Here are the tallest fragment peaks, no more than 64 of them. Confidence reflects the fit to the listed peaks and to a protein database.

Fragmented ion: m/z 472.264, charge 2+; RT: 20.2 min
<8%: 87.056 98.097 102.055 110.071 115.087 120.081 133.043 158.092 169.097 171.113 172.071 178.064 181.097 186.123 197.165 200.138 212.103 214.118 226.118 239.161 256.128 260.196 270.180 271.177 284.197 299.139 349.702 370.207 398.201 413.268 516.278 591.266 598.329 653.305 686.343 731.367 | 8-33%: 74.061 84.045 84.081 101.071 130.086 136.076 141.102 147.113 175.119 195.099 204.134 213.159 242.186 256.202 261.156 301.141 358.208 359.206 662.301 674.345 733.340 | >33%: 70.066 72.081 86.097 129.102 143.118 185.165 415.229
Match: LVGGTTPGKGG (0.60)
Precursor neutral mass: 942.513 Da
Ions assigned: 86.097 [Imm-L/I], 185.165 [a2], 72.081 [Imm-V], 70.066 [Imm-P], 415.229 [y5], 84.081 [Imm-K-NH3], 213.159 [b2], 242.186 [a3], 74.061 [Imm-T], 261.156 [y3], 674.345 [y8], 186.123 [int(GK)], 731.367 [y9], 270.180 [b3], 398.201 [y5-NH3], 256.128 [int(TPG)], 516.278 [y6], 214.118 [int(VGG)]

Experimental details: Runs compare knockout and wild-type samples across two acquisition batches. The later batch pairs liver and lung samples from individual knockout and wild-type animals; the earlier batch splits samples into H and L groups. Conditions of this sample: material: liver. Enzyme: trypsin. Fragmented using HCD.